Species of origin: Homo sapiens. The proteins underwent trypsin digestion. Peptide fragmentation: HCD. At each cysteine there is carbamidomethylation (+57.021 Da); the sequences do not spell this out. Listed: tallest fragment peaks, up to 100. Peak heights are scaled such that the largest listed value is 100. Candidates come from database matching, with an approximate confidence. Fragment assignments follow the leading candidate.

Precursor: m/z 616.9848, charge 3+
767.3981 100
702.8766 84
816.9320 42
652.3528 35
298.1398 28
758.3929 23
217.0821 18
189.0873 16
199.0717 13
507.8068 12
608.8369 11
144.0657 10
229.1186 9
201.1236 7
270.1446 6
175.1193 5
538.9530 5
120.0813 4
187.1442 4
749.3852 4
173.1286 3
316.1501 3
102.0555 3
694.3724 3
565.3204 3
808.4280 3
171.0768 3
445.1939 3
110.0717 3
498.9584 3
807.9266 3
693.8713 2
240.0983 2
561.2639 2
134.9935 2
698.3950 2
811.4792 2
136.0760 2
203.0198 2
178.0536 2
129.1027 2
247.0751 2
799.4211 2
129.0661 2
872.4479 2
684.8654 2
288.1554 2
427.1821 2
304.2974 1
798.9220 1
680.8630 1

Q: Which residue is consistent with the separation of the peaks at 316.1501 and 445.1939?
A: Spacing 129.0438 -> glutamate (E), residue mass 129.0426.

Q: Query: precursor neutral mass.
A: 1847.933 Da, found by subtracting 1.00728 from the m/z and multiplying the difference by 3.

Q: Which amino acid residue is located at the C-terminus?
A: That is arginine (R).

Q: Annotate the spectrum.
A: 175.1193 -> y1, 507.8068 -> y9++, 565.3204 -> y10++, 608.8369 -> y11++, 652.3528 -> y12++, 702.8766 -> y13++, 767.3981 -> y14++, 816.9320 -> y15++, 217.0821 -> b2, 316.1501 -> b3, 445.1939 -> b4, 698.3950 -> y6-NH3, 811.4792 -> y7-NH3, 693.8713 -> y13-H2O++, 758.3929 -> y14-H2O++, 807.9266 -> y15-H2O++, 199.0717 -> b2-H2O, 298.1398 -> b3-H2O, 427.1821 -> b4-H2O, 189.0873 -> a2, 288.1554 -> a3, 173.1286 -> int. TV-CO, 201.1236 -> int. TV, 229.1186 -> int. VE, 102.0555 -> imm. E, 694.3724 -> y13-H2O++ M+1, 808.4280 -> y15-H2O++ M+1

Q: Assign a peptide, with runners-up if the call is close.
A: DTVETSSDSVIAEIARR, confident

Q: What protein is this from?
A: Protein SLX4IP (SLX4IP, Q5VYV7), residues 188 to 204.

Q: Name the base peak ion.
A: The ion at m/z 767.3981 is y14++, corresponding to the last 14 residues (ETSSDSVIAEIARR), charge 2+.

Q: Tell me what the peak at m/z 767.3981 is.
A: m/z 767.3981, ion y14++, the last 14 residues (ETSSDSVIAEIARR), charge 2+.